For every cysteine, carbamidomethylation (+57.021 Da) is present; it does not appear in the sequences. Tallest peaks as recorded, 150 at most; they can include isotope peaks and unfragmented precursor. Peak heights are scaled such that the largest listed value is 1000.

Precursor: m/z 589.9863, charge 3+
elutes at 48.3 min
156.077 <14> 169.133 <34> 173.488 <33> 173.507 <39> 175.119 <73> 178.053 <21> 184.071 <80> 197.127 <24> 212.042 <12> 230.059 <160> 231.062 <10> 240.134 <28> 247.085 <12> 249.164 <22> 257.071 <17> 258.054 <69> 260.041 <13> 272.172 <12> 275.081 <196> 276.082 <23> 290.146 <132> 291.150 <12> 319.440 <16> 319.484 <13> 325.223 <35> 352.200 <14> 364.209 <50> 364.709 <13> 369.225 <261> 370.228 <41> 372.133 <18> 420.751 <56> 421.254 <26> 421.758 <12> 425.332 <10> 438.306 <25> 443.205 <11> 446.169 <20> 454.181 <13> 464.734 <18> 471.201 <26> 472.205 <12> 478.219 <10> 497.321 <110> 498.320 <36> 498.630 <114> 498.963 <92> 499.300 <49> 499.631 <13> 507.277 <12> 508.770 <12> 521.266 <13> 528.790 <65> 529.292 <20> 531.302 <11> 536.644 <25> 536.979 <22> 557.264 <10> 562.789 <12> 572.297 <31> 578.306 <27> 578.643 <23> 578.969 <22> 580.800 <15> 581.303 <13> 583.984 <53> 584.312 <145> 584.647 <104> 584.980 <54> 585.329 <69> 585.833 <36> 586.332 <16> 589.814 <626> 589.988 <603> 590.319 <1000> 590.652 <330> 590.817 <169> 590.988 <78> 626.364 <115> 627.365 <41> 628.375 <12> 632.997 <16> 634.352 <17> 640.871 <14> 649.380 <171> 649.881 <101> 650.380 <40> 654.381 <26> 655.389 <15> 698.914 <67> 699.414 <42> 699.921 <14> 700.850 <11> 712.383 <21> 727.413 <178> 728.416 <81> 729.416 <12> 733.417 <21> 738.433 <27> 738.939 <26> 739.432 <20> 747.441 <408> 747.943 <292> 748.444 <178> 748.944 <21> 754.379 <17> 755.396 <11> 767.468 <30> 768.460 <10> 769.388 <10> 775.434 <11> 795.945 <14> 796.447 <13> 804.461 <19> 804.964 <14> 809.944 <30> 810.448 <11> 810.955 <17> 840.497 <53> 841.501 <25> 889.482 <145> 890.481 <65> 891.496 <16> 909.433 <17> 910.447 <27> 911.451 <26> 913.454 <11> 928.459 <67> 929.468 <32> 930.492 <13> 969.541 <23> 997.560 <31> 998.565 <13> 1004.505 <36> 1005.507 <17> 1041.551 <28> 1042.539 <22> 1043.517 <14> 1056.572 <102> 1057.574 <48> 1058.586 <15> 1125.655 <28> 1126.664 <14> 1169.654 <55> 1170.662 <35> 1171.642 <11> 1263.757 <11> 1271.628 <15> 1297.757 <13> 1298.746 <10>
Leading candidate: CNPVKLSEITEKPPR
Confidence: 0.99
Could also be: none
PTMs: only the fixed ones
Error: +1.2 ppm
Protein match: NAD-dependent protein deacetylase sirtuin-1 (SIRT1, Q96EB6)
Species: Homo sapiens
Neutral mass: 1766.937 Da
Peptide ends: one end was not made by the enzyme
Residues the ladder does not order: none
Fragment ions: 169.133 int(PV-CO), 175.119 y1, 197.127 int(PV), 247.085 a2, 249.164 y4++, 257.071 b2-H2O, 258.054 b2-NH3, 272.172 y2, 275.081 b2, 276.082 b2 isotope, 325.223 int(PVK), 352.200 y3-NH3, 364.209 y6++, 364.709 y6++ isotope, 369.225 y3, 370.228 y3 isotope, 372.133 b3, 420.751 y7++, 421.254 y7++ isotope, 421.758 y7++ 2nd isotope, 438.306 int(PVKL), 443.205 a4, 454.181 b4-NH3, 464.734 b8++, 471.201 b4, 472.205 b4 isotope, 497.321 y4, 498.320 y4 isotope, 498.630 y13+++, 498.963 y13+++ isotope, 499.300 y13+++ 2nd isotope, 499.631 y13+++ 3rd isotope, 528.790 y9++, 529.292 y9++ isotope, 536.644 y14+++, 536.979 y14+++ isotope, 562.789 b10-H2O++, 583.984 p-H2O+++, 584.312 p-NH3+++, 584.647 p-NH3+++ isotope, 584.980 p-NH3+++ 2nd isotope, 585.329 y10++, 585.833 y10++ isotope, 586.332 y10++ 2nd isotope, 589.988 p+++, 590.319 p+++ isotope, 590.652 p+++ 2nd isotope, 590.988 p+++ 3rd isotope, 626.364 y5, 627.365 y5 isotope, 640.871 y11-NH3++, 649.380 y11++, 649.881 y11++ isotope, 650.380 y11++ 2nd isotope, 654.381 int(PVKLSE), 655.389 int(PVKLSE) isotope, 698.914 y12++, 699.414 y12++ isotope, 699.921 y12++ 2nd isotope, 712.383 b6, 727.413 y6, 728.416 y6 isotope, 729.416 y6 2nd isotope, 738.433 y13-H2O++, 738.939 y13-H2O++ isotope, 747.441 y13++, 747.943 y13++ isotope, 748.444 y13++ 2nd isotope, 748.944 y13++ 3rd isotope, 795.945 y14-NH3++, 796.447 y14-NH3++ isotope, 804.461 y14++, 804.964 y14++ isotope, 840.497 y7, 841.501 y7 isotope, 910.447 b8-H2O, 911.451 b8-H2O isotope, 928.459 b8, 929.468 b8 isotope, 969.541 y8, 1041.551 b9, 1056.572 y9, 1057.574 y9 isotope, 1058.586 y9 2nd isotope, 1169.654 y10, 1170.662 y10 isotope, 1271.628 b11, 1297.757 y11

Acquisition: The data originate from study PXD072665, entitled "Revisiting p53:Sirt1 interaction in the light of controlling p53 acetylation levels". Source species: Homo sapiens. The digest was prepared with trypsin. Dissociation method: HCD.